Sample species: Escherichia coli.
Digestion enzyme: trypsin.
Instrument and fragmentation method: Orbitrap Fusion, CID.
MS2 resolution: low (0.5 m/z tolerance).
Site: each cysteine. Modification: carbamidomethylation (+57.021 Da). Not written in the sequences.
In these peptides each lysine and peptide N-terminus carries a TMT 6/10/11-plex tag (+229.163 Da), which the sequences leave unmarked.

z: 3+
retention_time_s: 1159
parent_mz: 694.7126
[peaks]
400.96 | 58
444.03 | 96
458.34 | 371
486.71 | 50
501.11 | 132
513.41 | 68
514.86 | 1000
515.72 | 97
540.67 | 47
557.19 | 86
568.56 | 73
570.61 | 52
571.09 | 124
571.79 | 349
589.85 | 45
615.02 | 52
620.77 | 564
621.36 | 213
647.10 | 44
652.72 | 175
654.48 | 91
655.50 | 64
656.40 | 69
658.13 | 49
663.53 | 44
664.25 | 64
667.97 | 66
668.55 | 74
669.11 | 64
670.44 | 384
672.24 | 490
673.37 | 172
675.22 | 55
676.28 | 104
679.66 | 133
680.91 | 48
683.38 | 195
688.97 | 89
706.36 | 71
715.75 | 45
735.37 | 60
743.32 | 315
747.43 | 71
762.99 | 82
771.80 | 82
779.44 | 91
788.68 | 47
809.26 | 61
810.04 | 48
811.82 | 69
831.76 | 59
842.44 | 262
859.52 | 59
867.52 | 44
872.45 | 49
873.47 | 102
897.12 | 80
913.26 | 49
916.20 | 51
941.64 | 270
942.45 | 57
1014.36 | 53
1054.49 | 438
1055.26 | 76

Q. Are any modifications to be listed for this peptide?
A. None.

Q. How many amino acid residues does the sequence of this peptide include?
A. The peptide has 17 residues.

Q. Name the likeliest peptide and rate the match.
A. {"YAAEHNIIVVAPDTSPR": "99%"}

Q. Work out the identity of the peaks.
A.
458.34 b6++
514.86 b7++
557.19 y5-H2O
571.79 b8++
620.77 b9++
664.25 b4
670.44 b10++
672.24 y6
673.37 y6 isotope
688.97 precursor-H2O+++
743.32 y7
842.44 y8
897.12 b15-H2O++
1054.49 y10

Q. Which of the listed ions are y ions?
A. y6, y7, y8 and y10.

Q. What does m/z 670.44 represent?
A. Ion: b10++. m/z: 670.44. Corresponds to the first 10 residues (YAAEHNIIVV), charge 2+.

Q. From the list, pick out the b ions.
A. b4, b6, b7, b8, b9 and b10.

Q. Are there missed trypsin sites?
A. None were missed.